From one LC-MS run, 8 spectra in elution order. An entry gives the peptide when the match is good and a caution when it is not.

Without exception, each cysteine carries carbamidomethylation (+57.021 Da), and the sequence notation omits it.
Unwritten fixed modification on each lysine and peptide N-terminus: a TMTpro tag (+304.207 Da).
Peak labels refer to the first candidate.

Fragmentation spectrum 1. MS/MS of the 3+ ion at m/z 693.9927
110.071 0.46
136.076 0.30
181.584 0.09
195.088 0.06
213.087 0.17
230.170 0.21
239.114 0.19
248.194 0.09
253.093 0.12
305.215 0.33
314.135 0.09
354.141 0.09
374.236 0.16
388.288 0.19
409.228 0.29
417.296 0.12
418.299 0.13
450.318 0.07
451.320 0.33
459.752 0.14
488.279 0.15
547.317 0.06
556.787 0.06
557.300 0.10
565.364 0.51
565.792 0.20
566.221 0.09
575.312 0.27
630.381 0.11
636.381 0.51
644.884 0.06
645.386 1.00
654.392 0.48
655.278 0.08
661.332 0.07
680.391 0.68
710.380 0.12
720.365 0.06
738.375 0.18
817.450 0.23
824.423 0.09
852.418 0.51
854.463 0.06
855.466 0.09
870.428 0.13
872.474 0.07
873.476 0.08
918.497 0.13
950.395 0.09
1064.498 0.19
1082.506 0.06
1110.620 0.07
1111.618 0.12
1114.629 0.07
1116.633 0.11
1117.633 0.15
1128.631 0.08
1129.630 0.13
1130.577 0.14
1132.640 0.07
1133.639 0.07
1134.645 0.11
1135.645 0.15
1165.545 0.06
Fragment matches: 451.320 y1 | 565.364 y2 | 680.391 y3 | 817.450 y4 | 409.228 y4++ | 918.497 y5 | 459.752 y5++ | 1130.577 y7 | 565.792 y7++ | 950.395 b5 | 556.787 y7-H2O++ | 488.279 b2-H3PO4 | 575.312 b3-H3PO4 | 655.278 b3-H2O | 738.375 b4-H3PO4 | 852.418 b5-H3PO4 | 1064.498 b7-H3PO4 | 1165.545 b8-H3PO4 | 661.332 precursor-H3PO4+++ | 213.087 int PD | 239.114 int TH | 253.093 int HD | 314.135 int PDT | 354.141 int DTH | 566.221 int PDTHD | 110.071 immonium H | 136.076 immonium Y | 305.215 cleaved tag
Matches:
#1 S[+79.9663]NSYNPDTHDNK [98%]
Modifications: phosphorylation on S1
Formula: C72[13C]14H133N20[15N]4O33P
Organism: Plasmodium falciparum

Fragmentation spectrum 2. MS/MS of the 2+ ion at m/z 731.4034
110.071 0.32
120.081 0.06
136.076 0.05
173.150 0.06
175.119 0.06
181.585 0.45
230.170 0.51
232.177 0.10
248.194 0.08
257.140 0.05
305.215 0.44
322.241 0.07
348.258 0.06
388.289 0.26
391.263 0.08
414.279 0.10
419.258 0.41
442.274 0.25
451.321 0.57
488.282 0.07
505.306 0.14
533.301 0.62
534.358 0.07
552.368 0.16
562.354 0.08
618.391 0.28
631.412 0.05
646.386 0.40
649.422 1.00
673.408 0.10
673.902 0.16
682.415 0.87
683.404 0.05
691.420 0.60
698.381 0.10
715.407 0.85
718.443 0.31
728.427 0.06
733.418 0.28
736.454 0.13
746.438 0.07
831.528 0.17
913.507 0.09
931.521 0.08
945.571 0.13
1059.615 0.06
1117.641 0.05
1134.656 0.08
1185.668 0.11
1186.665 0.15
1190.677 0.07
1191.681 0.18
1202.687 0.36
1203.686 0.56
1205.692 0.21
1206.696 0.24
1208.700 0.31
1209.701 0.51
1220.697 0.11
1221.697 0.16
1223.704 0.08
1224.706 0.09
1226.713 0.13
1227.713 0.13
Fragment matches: 451.321 y1 | 552.368 y2 | 649.422 y3 | 419.258 b1 | 533.301 b2 | 646.386 b3 | 534.358 y2-H2O | 631.412 y3-H2O | 718.443 y4-H3PO4 | 831.528 y5-H3PO4 | 945.571 y6-H3PO4 | 715.407 b4-H3PO4 | 913.507 b6-H3PO4 | 391.263 a1 | 505.306 a2 | 618.391 a3 | 682.415 precursor-H3PO4++ | 305.215 cleaved tag
Matches:
#1 NNIS[+79.9663]PTK [99%]
Modifications: phosphorylation on S4
Formula: C48[13C]14H107N12[15N]4O21P
Organism: Plasmodium falciparum

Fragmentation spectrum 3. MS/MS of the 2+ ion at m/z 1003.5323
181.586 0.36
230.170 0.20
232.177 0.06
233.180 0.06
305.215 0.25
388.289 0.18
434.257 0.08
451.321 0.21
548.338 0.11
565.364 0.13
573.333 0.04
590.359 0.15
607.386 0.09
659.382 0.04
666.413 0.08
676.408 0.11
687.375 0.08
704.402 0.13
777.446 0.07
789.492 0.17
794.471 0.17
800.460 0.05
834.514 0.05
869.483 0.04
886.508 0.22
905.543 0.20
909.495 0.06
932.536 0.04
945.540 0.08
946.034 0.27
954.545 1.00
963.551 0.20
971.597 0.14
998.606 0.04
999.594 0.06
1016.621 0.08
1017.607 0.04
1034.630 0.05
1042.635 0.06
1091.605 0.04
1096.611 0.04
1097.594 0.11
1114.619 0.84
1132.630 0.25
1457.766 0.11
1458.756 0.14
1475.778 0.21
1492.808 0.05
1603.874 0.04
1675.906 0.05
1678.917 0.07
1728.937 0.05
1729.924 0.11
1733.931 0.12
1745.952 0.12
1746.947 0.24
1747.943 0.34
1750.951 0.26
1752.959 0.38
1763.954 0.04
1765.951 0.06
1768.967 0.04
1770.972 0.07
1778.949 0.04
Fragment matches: 451.321 y1 | 565.364 y2 | 666.413 y3 | 794.471 y4 | 909.495 y5 | 434.257 b1 | 590.359 b2 | 704.402 b3 | 548.338 y2-NH3 | 777.446 y4-NH3 | 1091.605 y7-H3PO4 | 573.333 b2-NH3 | 687.375 b3-NH3 | 800.460 b4-NH3 | 886.508 b5-H3PO4 | 999.594 b6-H3PO4 | 1114.619 b7-H3PO4 | 1457.766 b10-H3PO4 | 676.408 a3 | 954.545 precursor-H3PO4++ | 305.215 cleaved tag
Matches:
#1 ERNIS[+79.9663]IDQTNK [99%]
Modifications: phosphorylation on S5
Formula: C69[13C]14H143N20[15N]4O30P
Organism: Plasmodium falciparum

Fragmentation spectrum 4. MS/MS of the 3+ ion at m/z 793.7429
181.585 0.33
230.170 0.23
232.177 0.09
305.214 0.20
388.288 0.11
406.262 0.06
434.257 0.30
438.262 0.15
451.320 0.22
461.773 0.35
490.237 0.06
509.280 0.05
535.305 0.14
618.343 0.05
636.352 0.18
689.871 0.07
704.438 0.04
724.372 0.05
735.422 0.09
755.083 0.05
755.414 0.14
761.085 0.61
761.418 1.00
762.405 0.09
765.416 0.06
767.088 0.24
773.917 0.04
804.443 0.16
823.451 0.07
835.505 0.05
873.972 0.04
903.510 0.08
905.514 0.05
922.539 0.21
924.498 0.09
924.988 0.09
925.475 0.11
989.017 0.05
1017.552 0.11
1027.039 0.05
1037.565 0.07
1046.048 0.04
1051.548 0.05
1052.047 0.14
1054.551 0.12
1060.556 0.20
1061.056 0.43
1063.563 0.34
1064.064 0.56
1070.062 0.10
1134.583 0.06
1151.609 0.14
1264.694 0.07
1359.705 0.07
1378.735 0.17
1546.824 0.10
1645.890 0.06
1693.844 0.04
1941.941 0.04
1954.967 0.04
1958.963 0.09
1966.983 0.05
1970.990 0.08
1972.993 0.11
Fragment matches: 451.320 y1 | 835.505 y4 | 922.539 y5 | 461.773 y5++ | 1037.565 y6 | 1151.609 y7 | 1264.694 y8 | 1378.735 y9 | 689.871 y9++ | 434.257 b1 | 535.305 b2 | 636.352 b3 | 735.422 b4 | 704.438 y3-NH3 | 905.514 y5-NH3 | 1134.583 y7-NH3 | 1546.824 y11-H3PO4 | 773.917 y11-H3PO4++ | 1645.890 y12-H3PO4 | 823.451 y12-H3PO4++ | 873.972 y13-H3PO4++ | 924.498 y14-H3PO4++ | 618.343 b3-H2O | 804.443 b5-H3PO4 | 903.510 b6-H3PO4 | 1017.552 b7-H3PO4 | 1359.705 b10-H3PO4 | 406.262 a1 | 761.085 precursor-H3PO4+++ | 305.214 cleaved tag | 761.418 precursor-H3PO4+++ iso1
Matches:
#1 ETTVS[+79.9663]VNINDSNNRK [99%]
Modifications: phosphorylation on S5
Formula: C83[13C]14H166N25[15N]4O37P
Organism: Plasmodium falciparum

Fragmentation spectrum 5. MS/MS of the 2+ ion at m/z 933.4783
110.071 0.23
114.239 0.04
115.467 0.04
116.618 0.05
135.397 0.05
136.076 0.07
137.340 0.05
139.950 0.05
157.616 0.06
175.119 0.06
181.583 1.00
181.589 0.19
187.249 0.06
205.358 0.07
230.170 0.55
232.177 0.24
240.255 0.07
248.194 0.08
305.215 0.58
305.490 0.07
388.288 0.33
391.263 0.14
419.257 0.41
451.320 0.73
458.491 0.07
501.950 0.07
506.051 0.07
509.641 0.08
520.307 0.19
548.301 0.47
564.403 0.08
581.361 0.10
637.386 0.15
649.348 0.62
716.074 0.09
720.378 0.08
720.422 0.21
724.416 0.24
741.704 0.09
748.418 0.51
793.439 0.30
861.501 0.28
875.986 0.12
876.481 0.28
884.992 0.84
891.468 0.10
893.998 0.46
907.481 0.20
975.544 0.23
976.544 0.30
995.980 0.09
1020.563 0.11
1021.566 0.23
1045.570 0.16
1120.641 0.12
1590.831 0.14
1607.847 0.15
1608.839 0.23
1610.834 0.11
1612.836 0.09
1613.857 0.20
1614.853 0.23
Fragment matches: 451.320 y1 | 637.386 y3 | 724.416 y4 | 419.257 b1 | 548.301 b2 | 649.348 b3 | 748.418 b4 | 861.501 b5 | 975.544 b6 | 793.439 y5-H3PO4 | 907.481 y6-H3PO4 | 1020.563 y7-H3PO4 | 391.263 a1 | 520.307 a2 | 720.422 a4 | 305.215 cleaved tag
Matches:
#1 NETVLNS[+79.9663]SGEK [95%]
Modifications: phosphorylation on S7
Formula: C63[13C]14H131N16[15N]4O30P
Organism: Plasmodium falciparum

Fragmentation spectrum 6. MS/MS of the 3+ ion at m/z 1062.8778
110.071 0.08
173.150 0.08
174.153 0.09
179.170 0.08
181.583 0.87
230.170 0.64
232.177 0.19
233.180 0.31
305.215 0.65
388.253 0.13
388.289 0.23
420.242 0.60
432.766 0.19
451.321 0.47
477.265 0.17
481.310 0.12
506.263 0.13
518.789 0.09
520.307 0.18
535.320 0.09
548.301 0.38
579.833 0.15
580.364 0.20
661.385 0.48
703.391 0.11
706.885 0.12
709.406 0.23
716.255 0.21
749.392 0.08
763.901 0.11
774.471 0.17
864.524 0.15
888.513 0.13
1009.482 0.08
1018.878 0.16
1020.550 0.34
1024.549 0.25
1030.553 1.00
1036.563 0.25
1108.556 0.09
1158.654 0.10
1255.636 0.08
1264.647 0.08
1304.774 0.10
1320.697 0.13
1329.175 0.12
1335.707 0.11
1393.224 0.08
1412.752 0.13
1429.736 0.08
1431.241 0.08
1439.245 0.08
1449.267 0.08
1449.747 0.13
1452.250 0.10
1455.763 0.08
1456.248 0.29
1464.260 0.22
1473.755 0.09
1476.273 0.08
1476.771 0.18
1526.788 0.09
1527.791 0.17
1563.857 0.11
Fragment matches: 451.321 y1 | 580.364 y2 | 709.406 y3 | 1304.774 y5 | 420.242 b1 | 477.265 b2 | 548.301 b3 | 661.385 b4 | 774.471 b5 | 888.513 b6 | 1158.654 b8 | 579.833 b8++ | 1526.788 b12-H3PO4 | 763.901 b12-H3PO4++ | 520.307 a3 | 305.215 cleaved tag
Matches:
#1 DGAIINNRPS[+79.9663]SDEEYKEEK [50%]
#2 DGAIINNRPSS[+79.9663]DEEYKEEK [45%]
Organism: Plasmodium falciparum

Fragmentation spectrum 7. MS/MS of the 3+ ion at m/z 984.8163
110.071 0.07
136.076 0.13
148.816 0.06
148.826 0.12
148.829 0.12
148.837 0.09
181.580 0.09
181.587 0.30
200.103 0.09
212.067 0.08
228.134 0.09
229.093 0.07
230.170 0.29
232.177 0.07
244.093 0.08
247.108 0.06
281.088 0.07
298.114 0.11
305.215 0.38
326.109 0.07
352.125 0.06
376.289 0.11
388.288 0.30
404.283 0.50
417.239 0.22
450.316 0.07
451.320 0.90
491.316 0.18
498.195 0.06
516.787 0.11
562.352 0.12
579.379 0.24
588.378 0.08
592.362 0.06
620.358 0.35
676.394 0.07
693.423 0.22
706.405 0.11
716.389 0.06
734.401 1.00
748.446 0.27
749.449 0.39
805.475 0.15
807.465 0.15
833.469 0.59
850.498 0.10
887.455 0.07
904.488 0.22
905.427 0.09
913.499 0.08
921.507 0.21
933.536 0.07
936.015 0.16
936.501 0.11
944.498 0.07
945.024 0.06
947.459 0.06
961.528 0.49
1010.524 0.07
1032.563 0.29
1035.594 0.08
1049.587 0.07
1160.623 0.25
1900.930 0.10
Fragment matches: 451.320 y1 | 579.379 y2 | 693.423 y3 | 807.465 y4 | 921.507 y5 | 404.283 b1 | 491.316 b2 | 620.358 b3 | 734.401 b4 | 833.469 b5 | 961.528 b6 | 1032.563 b7 | 1160.623 b8 | 562.352 y2-NH3 | 676.394 y3-NH3 | 904.488 y5-NH3 | 716.389 b4-H2O | 944.498 b6-NH3 | 376.289 a1 | 592.362 a3 | 706.405 a4 | 805.475 a5 | 933.536 a6 | 200.103 int QA | 228.134 int VQ | 229.093 int NN | 244.093 int EN | 136.076 immonium Y | 305.215 cleaved tag
Matches:
#1 VSENVQAQYAS[+79.9663]NNELNNNQK [90%]
#2 VSENVQAQY[+79.9663]ASNNELNNNQK [10%]
Modifications: phosphorylation on S11
Formula: C108[13C]14H197N32[15N]4O46P
Organism: Plasmodium falciparum

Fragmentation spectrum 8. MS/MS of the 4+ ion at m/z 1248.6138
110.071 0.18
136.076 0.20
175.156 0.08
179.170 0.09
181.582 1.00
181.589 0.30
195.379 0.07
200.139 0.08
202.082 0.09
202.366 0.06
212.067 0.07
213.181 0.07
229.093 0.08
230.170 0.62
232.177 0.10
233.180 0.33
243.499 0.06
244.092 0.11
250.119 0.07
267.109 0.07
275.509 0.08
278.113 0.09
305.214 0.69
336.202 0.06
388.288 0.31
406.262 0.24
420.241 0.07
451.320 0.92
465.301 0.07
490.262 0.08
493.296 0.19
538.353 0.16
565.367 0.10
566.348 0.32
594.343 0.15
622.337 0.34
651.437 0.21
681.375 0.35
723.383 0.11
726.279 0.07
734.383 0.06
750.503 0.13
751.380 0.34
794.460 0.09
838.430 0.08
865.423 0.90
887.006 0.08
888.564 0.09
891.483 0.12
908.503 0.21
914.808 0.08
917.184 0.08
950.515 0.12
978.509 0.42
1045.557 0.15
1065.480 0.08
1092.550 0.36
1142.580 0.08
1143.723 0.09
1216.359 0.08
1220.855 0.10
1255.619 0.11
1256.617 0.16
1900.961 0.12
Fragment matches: 451.320 y1 | 566.348 y2 | 681.375 y3 | 794.460 y4 | 908.503 y5 | 1045.557 y6 | 406.262 b1 | 493.296 b2 | 622.337 b3 | 751.380 b4 | 865.423 b5 | 978.509 b6 | 1092.550 b7 | 1255.619 b8 | 891.483 y5-NH3 | 465.301 a2 | 594.343 a3 | 723.383 a4 | 950.515 a6 | 202.082 int NS | 229.093 int NN | 244.092 int EN | 250.119 int NY-CO | 267.109 int EH | 278.113 int NY | 110.071 immonium H | 136.076 immonium Y | 305.214 cleaved tag | 1256.617 b8 iso1
Matches:
#1 TSEENINYNS[+79.9663]NNSNENSVQDKKSVEEHNIDDK [30%]
#2 TSEENINYNSNNS[+79.9663]NENSVQDKKSVEEHNIDDK [20%]
#3 TSEENINYNSNNSNENS[+79.9663]VQDKKSVEEHNIDDK [20%]
#4 TSEENINYNSNNSNENSVQDKKS[+79.9663]VEEHNIDDK [15%]
Organism: Plasmodium falciparum

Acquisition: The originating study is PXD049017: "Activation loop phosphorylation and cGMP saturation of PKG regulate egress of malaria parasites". The origin of the sample is Plasmodium falciparum 3D7. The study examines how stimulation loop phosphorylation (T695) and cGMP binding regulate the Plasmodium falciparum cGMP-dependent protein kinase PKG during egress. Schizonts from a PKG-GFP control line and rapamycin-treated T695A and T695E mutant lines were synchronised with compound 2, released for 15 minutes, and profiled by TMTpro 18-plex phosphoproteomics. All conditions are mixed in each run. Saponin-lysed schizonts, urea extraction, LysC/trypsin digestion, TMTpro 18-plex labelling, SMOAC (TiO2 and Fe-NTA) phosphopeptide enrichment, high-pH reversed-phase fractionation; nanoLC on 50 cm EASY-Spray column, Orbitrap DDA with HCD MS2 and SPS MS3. The sample: strain: 3D7; material: schizonts; treatment: compound 2 for 2 h then washout for 15 min; extract: phosphopeptides (SMOAC TiO2 and Fe-NTA), high pH reversed-phase fraction; tmt mix: PKG-GFP control, pkg T695A and pkg T695E lines (rapamycin treated), 3 biological x 2 technical replicates; fraction: 4. Proteolytic enzyme: trypsin. Spectra from Orbitrap Eclipse, fragmentation method HCD.